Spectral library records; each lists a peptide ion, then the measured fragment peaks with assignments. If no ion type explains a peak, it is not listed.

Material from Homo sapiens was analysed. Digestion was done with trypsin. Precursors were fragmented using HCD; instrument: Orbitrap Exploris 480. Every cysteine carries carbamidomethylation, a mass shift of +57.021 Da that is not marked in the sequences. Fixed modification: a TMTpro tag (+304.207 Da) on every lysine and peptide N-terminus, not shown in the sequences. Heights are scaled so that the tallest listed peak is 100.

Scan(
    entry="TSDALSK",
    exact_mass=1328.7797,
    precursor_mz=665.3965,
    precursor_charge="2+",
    peak_mz=np.array([305.214, 378.267, 406.261, 451.319, 538.351, 608.320, 651.360, 651.434, 656.391, 679.357, 722.472, 764.445, 792.440, 837.498, 851.479, 861.462, 879.475, 924.529]),
    I=np.array([64, 6, 32, 72, 73, 100, 10, 39, 10, 63, 69, 10, 67, 14, 7, 11, 25, 31]),
    label=["tag ion", "a1+", "b1+", "y1+", "y2+", "b3+", "a4+", "y3+", "p-H2O++", "b4+", "y4+", "a5+", "b5+", "y5+", "a6+", "b6-H2O+", "b6+", "y6+"]
)
Estimated confidence: 99%

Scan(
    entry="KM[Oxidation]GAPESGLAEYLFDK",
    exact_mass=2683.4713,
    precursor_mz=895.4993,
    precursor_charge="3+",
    peak_mz=np.array([120.081, 136.075, 305.214, 451.319, 506.808, 566.345, 619.855, 691.881, 692.383, 713.413, 737.513, 748.424, 783.942, 826.498, 848.462, 874.160, 989.561, 1012.609, 1118.607, 1189.637, 1672.877]),
    I=np.array([48, 51, 60, 100, 8, 28, 12, 7, 11, 43, 7, 15, 17, 32, 24, 14, 23, 9, 8, 10, 7]),
    label=["imm F", "imm Y", "tag ion", "y1+", "b4++", "y2+", "b6++", "b8++", "b8++ 13C", "y3+", "b1+", "b9++", "b10++", "y4+", "b11++", "p-CH4SO+++", "y5+", "b4+", "y6+", "y7+", "y12+"]
)
Estimated confidence: 99%

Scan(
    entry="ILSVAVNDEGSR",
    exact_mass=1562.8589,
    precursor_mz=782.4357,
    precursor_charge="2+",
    peak_mz=np.array([158.092, 175.119, 305.214, 319.172, 390.303, 418.297, 448.214, 531.380, 618.413, 717.479, 788.517, 946.452, 1033.492, 1116.657, 1146.575]),
    I=np.array([31, 78, 100, 56, 40, 75, 84, 31, 18, 22, 31, 16, 44, 16, 52]),
    label=["y1-NH3+", "y1+", "tag ion", "y3+", "a1+", "b1+", "y4+", "b2+", "b3+", "b4+", "b5+", "y9+", "y10+", "b8+", "y11+"]
)
Estimated confidence: 99%

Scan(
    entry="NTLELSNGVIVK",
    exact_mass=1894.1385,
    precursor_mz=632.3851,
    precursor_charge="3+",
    peak_mz=np.array([172.071, 185.165, 201.123, 202.082, 213.159, 215.138, 243.133, 259.103, 271.139, 305.214, 372.187, 419.257, 451.319, 502.294, 520.304, 550.387, 605.393, 615.376, 663.471, 734.435, 762.430, 762.541, 819.562, 847.519, 875.514, 944.533, 962.545, 1076.590, 1133.612, 1215.653]),
    I=np.array([8, 8, 4, 5, 3, 3, 3, 12, 3, 15, 4, 8, 78, 4, 29, 74, 5, 4, 66, 6, 100, 4, 4, 3, 33, 8, 12, 4, 16, 3]),
    label=["int(NG)", "int(VI-CO)", "int(LS)", "int(SN)", "int(VI)", "int(TL)", "int(LE)", "int(SNG)", "int(NGV)", "tag ion", "int(LSNG)", "b1+", "y1+", "b2-H2O+", "b2+", "y2+", "a3+", "b3-H2O+", "y3+", "a4+", "b4+", "y4+", "y5+", "a5+", "b5+", "b6-H2O+", "b6+", "b7+", "b8+", "b9-NH3+"]
)
Estimated confidence: 99%